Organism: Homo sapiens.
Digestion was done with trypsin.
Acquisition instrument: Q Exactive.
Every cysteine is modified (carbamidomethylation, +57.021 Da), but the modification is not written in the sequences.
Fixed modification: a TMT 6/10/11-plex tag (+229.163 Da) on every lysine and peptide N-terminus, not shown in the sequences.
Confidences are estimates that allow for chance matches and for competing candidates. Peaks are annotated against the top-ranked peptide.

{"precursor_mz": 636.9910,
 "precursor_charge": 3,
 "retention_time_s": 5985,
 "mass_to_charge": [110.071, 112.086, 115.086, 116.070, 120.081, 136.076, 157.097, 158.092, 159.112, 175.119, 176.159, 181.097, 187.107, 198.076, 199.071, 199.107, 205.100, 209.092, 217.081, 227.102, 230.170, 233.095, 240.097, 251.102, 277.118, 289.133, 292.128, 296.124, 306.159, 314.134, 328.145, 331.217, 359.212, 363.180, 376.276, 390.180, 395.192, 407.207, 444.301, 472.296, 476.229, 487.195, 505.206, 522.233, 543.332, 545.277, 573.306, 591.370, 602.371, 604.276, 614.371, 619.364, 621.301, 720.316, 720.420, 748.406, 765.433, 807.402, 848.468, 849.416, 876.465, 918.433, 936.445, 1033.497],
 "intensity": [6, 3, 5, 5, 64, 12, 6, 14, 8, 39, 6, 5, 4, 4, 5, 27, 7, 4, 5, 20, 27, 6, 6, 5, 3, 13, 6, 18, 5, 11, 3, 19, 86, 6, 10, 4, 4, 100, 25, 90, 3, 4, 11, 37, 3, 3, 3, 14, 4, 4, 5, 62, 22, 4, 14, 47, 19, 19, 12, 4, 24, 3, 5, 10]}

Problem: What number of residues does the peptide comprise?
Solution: 14 amino acid residues.

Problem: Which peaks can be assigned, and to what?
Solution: 175.119 y1 +R; 306.159 y2 +M; 407.207 y3 +T; 522.233 y4 +N(deam); 621.301 y5 +V; 807.402 y7 +SV; 936.445 y8 +E; 1033.497 y9 +P; 359.212 b1 +E; 472.296 b2 +I; 619.364 b3 +F; 748.406 b4 +E; 876.465 b5 +Q; 158.092 y1-NH3; 289.133 y2-NH3; 390.180 y3-NH3; 505.206 y4-NH3; 604.276 y5-NH3; 918.433 y8-H2O; 331.217 a1; 444.301 a2; 591.370 a3; 848.468 a5; 159.112 int(SV-CO); 187.107 int(SV); 199.071 int(ES-H2O); 199.107 int(PE-CO); 205.100 int(TM-CO); 209.092 int(PE-H2O); 217.081 int(ES); 227.102 int(PE); 233.095 int(TM); 277.118 int(FE); 296.124 int(PES-H2O); 314.134 int(PES); 112.086 imm(R-NH3); 120.081 imm(F); 230.170 cleaved tag

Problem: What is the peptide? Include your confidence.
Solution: EIFEQPESVVN(deam)TMR, probability 99%

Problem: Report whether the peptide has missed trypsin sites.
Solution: No missed sites.

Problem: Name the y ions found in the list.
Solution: y1, y2, y3, y4, y5, y7, y8 and y9.